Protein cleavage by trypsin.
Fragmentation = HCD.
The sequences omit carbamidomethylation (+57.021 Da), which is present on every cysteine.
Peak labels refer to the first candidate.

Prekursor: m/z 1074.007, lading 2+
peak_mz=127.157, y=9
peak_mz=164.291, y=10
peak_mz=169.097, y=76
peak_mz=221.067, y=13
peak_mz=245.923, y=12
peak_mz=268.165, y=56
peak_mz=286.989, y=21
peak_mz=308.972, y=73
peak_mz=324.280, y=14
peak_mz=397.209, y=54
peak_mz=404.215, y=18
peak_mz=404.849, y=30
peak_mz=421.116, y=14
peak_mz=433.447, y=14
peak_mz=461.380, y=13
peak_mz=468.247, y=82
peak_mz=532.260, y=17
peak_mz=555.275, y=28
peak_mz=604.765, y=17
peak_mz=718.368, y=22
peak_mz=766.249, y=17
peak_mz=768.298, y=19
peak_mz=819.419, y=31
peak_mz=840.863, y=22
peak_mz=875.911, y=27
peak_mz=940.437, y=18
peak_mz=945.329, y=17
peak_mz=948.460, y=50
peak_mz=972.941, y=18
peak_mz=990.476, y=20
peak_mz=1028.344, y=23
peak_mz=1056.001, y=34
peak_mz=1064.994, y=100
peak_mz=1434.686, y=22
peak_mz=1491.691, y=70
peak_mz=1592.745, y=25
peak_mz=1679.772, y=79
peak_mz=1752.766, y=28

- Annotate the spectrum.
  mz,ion
404.22,y4+
718.37,y7+ +GKE
819.42,y8+ +T
948.46,y9+ +E
1434.69,y14+
1491.69,y15+ +G
1592.75,y16+ +T
1679.77,y17+ +S
875.91,y18++ +A
940.44,y19++ +E
169.10,b2+ +PA
268.17,b3+ +V
397.21,b4+ +E
468.25,b5+ +A
555.28,b6+ +S
1064.99,precursor-H2O++

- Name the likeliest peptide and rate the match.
  PAVEASTGGEATQETGKEEAGK
Estimated confidence: near certain, 99%

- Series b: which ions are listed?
  b2, b3, b4, b5 and b6.

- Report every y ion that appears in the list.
  y4, y7, y8, y9, y14, y15, y16, y17, y18 and y19.

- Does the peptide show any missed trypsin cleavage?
  1, on the C-terminal side of K17.

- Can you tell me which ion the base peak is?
  m/z 1064.994 is identified as precursor-H2O++, representing the whole peptide after loss of water.